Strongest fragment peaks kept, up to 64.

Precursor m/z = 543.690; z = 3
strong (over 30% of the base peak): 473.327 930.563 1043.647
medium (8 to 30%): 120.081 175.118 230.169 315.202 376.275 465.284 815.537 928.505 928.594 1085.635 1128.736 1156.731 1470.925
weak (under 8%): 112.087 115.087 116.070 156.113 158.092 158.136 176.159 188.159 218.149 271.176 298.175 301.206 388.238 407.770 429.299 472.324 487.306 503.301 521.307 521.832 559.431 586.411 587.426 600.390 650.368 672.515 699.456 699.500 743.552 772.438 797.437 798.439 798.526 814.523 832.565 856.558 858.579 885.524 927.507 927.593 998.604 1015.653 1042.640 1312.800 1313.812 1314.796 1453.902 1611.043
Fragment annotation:
cleaved tag 230.169
y1 376.275
y2 473.327
a1 559.431
y3 586.411
b1 587.426
a2 672.515
y4 699.500
y5 814.523
b3 815.537
b4 930.563
a5 1015.653
y7 1042.640
b5 1043.647
a6 1128.736
b6 1156.731
Possible identities:
* [+229.1629]-K[+229.1629]IDDLIPK[+229.1629] (99%)
PTMs: a TMT 6/10/11-plex tag on the N-terminus, a TMT 6/10/11-plex tag on K1 and a TMT 6/10/11-plex tag on K8 | Elemental formula: C67[13C]12H136N13[15N]3O19 | Bond coverage: 6 of 7 | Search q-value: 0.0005 | Protein match: Mitochondrial creatine kinase (NEMVEDRAFT_v1g88035, A7RNR3) | Residues: 404-411 | Protein's organism: Nematostella vectensis | Residues whose order the peaks leave open: I2-D3

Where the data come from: The sample material stems from Nematostella vectensis. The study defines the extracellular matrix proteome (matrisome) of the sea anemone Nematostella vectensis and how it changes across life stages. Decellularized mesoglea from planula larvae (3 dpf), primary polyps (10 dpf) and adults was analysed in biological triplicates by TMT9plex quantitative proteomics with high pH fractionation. Sample conditions: material: decellularized mesoglea (extracellular matrix). Enzymatic digestion was performed using trypsin. What were the spectra measured on? Q Exactive.